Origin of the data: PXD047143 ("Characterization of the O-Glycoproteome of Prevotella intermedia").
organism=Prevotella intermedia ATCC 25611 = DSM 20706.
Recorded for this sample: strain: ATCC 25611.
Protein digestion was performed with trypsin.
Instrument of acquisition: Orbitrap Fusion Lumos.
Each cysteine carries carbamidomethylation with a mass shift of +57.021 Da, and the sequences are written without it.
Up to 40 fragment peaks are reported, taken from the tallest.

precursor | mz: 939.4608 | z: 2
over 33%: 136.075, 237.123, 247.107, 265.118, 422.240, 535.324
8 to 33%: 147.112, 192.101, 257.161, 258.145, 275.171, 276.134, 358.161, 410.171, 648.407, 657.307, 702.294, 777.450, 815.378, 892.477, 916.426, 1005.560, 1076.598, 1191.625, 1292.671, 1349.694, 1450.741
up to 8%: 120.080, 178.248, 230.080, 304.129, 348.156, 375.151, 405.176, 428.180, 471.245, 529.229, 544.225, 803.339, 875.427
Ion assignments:
  120.080 immonium F
  136.075 immonium Y
  147.112 y1+
  237.123 a2+
  247.107 b2-H2O+
  257.161 y2-H2O+
  258.145 y2-NH3+
  265.118 b2+
  275.171 y2+
  276.134 internal FQ
  358.161 internal IDE
  375.151 internal TGTD
  410.171 b3-H2O+
  422.240 y3+
  428.180 b3+
  471.245 internal IDEI
  529.229 b4+
  535.324 y4+
  648.407 y5+
  777.450 y6+
  892.477 y7+
  1005.560 y8+
  1076.598 y9+
  1191.625 y10+
  1292.671 y11+
  1349.694 y12+
  1450.741 y13+
Top hit: YTYTGTDAIDEIIFQK (0.50) / YTYTGTDAIDEILFQK (0.50)
Precursor neutral mass: 1876.907 Da